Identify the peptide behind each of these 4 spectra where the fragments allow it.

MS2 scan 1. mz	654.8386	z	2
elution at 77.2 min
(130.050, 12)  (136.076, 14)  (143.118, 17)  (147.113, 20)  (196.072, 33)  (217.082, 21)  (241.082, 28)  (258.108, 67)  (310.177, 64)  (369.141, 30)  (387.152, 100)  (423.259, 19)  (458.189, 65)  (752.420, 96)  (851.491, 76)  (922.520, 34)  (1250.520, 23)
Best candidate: (fo)-TQEAVSELIYK
Match confidence: probable
Peak annotations: [(130.050, "b1"), (136.076, "imm Y"), (147.113, "y1"), (217.082, "internal-SE"), (241.082, "b2-NH3"), (258.108, "b2"), (310.177, "y2"), (369.141, "b3-H2O"), (387.152, "b3"), (423.259, "y3"), (458.189, "b4"), (752.420, "y6"), (851.491, "y7"), (922.520, "y8")]

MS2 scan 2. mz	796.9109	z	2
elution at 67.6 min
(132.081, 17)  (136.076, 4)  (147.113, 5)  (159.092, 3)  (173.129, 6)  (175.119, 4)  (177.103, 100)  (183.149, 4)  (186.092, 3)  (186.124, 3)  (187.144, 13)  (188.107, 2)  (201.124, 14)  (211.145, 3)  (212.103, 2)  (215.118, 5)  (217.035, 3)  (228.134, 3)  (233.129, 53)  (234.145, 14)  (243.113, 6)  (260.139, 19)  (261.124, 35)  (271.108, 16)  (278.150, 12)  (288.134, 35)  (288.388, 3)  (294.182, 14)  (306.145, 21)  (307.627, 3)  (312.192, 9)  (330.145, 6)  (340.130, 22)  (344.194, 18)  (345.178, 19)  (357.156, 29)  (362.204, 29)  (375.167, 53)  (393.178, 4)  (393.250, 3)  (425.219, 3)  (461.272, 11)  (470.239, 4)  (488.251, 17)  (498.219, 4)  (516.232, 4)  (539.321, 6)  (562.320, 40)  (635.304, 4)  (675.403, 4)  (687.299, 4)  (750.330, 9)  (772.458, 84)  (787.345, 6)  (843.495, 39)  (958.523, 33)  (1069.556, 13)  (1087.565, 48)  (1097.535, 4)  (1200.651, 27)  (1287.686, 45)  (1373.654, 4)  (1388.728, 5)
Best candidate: (cam)-FTSIEDAPITVQSK
Match confidence: probable
Peak annotations: [(147.113, "y1"), (173.129, "internal-SI-CO"), (177.103, "a1"), (183.149, "internal-PI-CO"), (201.124, "internal-SI"), (211.145, "internal-PI"), (228.134, "internal-VQ"), (234.145, "y2"), (278.150, "a2"), (288.134, "b2-H2O"), (294.182, "internal-PIT-H2O"), (306.145, "b2"), (312.192, "internal-PIT"), (344.194, "y3-H2O"), (345.178, "y3-NH3"), (362.204, "y3"), (375.167, "b3-H2O"), (393.178, "b3"), (461.272, "y4"), (488.251, "b4-H2O"), (539.321, "internal-PITVQ"), (562.320, "y5"), (635.304, "b5"), (675.403, "y6"), (750.330, "b6"), (772.458, "y7"), (843.495, "y8"), (958.523, "y9"), (1069.556, "y10-H2O"), (1087.565, "y10"), (1200.651, "y11"), (1287.686, "y12"), (1388.728, "y13")]

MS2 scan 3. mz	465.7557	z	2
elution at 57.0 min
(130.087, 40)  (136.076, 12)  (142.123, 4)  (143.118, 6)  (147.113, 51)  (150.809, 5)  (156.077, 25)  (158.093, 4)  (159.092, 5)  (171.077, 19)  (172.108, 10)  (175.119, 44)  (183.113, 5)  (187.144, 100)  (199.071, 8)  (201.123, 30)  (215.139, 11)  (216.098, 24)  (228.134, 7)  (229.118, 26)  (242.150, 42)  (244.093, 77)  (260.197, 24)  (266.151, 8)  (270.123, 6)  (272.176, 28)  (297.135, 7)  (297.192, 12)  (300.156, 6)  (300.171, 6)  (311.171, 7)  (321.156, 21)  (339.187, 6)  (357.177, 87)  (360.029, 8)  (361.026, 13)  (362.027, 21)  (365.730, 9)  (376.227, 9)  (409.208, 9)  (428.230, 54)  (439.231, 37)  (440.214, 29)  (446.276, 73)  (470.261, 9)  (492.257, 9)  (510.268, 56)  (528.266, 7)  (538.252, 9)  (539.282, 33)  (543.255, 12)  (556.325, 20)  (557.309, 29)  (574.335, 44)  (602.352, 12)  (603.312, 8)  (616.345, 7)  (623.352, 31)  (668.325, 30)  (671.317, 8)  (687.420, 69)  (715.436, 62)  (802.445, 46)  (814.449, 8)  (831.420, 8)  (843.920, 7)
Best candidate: (cam)-ADLQWLK
Match confidence: probable
Peak annotations: [(130.087, "y1-NH3"), (147.113, "y1"), (159.092, "imm W"), (216.098, "a2"), (244.093, "b2"), (260.197, "y2"), (357.177, "b3"), (428.230, "internal-LQW"), (446.276, "y3"), (543.255, "internal-DLQW"), (556.325, "y4-H2O"), (557.309, "y4-NH3"), (574.335, "y4"), (671.317, "b5"), (687.420, "y5"), (802.445, "y6")]

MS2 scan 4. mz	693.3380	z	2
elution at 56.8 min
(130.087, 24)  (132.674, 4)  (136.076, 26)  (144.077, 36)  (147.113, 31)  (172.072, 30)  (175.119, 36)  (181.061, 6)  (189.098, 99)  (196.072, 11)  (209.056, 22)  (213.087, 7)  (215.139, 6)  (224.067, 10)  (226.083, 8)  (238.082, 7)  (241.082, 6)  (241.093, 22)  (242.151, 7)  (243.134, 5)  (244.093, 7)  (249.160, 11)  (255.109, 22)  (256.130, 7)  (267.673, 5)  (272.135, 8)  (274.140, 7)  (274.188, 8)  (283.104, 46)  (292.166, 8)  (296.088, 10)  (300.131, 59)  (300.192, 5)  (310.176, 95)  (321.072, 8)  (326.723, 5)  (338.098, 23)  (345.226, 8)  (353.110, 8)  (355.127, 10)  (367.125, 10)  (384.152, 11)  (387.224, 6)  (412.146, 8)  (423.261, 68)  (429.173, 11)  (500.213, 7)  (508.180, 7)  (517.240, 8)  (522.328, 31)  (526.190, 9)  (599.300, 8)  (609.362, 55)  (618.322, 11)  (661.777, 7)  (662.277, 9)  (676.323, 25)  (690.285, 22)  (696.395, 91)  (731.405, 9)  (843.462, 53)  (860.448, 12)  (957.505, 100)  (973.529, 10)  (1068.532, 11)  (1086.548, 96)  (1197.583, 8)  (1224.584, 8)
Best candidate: (cam)-NQENFSSVLYK
Match confidence: favoured
Peak annotations: [(130.087, "y1-NH3"), (136.076, "imm Y"), (144.077, "a1"), (147.113, "y1"), (172.072, "b1"), (226.083, "internal-EN-H2O"), (244.093, "internal-EN"), (256.130, "internal-SSV-H2O"), (272.135, "a2"), (274.140, "internal-SSV"), (283.104, "b2-NH3"), (292.166, "y2-H2O"), (300.131, "b2"), (300.192, "internal-SVL"), (310.176, "y2"), (387.224, "internal-SSVL"), (412.146, "b3-NH3"), (423.261, "y3"), (429.173, "b3"), (522.328, "y4"), (526.190, "b4-NH3"), (599.300, "y10-NH3++"), (609.362, "y5"), (690.285, "b5"), (696.395, "y6"), (843.462, "y7"), (957.505, "y8"), (1068.532, "y9-H2O"), (1086.548, "y9"), (1197.583, "y10-NH3")]

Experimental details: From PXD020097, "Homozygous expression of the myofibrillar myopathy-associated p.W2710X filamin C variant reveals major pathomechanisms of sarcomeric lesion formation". The sample is from Mus musculus. Proteins were digested with trypsin. Measured on Q Exactive.